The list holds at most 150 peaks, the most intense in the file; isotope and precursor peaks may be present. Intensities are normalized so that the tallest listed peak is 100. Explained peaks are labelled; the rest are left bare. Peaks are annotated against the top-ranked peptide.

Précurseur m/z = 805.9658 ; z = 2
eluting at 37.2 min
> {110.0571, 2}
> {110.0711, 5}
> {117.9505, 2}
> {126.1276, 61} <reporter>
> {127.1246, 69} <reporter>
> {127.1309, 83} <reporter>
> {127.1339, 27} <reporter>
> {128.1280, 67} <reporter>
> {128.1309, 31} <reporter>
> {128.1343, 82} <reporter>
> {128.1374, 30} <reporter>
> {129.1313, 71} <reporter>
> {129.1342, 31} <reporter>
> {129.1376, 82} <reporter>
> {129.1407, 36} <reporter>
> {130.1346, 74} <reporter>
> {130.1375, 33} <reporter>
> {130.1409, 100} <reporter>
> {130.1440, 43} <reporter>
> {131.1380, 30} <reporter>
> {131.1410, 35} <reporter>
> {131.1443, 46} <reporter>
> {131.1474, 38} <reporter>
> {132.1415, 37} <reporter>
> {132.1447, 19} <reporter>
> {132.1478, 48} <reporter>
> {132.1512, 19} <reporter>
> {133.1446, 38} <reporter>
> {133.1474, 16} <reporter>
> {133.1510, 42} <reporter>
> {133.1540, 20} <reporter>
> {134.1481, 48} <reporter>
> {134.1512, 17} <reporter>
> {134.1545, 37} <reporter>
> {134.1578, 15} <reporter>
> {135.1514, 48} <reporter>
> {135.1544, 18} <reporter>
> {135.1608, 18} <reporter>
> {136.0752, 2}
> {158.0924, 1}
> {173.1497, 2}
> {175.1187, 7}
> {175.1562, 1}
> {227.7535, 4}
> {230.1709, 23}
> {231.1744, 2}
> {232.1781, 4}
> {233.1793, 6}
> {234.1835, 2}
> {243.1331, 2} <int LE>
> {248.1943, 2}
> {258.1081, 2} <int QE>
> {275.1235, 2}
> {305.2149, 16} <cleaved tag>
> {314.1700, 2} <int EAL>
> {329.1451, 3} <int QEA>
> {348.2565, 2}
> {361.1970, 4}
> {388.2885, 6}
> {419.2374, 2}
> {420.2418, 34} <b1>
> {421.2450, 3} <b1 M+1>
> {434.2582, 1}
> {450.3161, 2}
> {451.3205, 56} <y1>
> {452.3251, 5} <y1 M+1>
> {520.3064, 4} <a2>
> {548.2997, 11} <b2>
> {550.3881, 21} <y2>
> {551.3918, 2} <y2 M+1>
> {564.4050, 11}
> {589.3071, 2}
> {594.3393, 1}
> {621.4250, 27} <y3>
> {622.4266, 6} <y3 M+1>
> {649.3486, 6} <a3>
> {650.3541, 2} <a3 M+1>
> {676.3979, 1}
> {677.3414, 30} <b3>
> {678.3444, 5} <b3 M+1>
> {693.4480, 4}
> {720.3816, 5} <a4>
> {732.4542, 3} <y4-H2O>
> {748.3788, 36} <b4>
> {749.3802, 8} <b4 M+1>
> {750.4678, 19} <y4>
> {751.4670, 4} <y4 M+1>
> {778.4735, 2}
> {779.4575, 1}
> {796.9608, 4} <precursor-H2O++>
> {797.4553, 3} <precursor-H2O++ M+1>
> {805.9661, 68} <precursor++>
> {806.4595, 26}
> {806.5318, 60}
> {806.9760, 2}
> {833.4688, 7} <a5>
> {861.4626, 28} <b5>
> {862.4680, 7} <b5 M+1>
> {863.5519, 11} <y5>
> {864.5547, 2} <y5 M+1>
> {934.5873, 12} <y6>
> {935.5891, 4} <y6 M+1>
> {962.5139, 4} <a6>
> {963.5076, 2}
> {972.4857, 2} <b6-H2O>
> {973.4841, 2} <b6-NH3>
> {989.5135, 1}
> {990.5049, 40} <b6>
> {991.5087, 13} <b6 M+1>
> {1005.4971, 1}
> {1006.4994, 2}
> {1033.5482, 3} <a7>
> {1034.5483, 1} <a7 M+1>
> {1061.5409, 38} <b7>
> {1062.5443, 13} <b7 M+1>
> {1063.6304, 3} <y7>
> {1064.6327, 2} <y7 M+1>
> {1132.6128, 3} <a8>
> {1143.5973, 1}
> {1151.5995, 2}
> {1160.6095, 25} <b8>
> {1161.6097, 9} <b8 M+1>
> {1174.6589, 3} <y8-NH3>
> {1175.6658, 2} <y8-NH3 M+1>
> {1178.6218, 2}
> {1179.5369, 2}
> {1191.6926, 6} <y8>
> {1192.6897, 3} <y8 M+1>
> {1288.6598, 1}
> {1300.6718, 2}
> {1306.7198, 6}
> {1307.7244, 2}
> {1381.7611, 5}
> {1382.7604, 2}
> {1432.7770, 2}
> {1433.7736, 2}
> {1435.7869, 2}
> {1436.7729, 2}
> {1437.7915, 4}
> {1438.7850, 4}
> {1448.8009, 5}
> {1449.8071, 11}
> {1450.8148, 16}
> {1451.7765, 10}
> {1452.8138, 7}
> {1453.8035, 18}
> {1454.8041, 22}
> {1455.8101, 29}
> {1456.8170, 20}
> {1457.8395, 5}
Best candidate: (tmtpro)-DQEALEAVK(tmtpro), near certain, 99%
Mods: a TMTpro tag on the N-terminus and a TMTpro tag on K9
Molecular formula: C58[13C]14H121N13[15N]4O23
Monoisotopic mass: 1609.9172 Da
Matched intensity: 85%
Bond coverage: 8 of 8
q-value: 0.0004
Protein: Structural maintenance of chromosomes protein 2 (SMC2, O95347)
Residues: 447-455
Taxon: Homo sapiens

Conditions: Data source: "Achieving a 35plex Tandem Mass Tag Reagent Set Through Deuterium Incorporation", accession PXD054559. The sample under study is from Homo sapiens. Sample conditions: material: cells. Digestion was done with trypsin. Peptide fragmentation: HCD.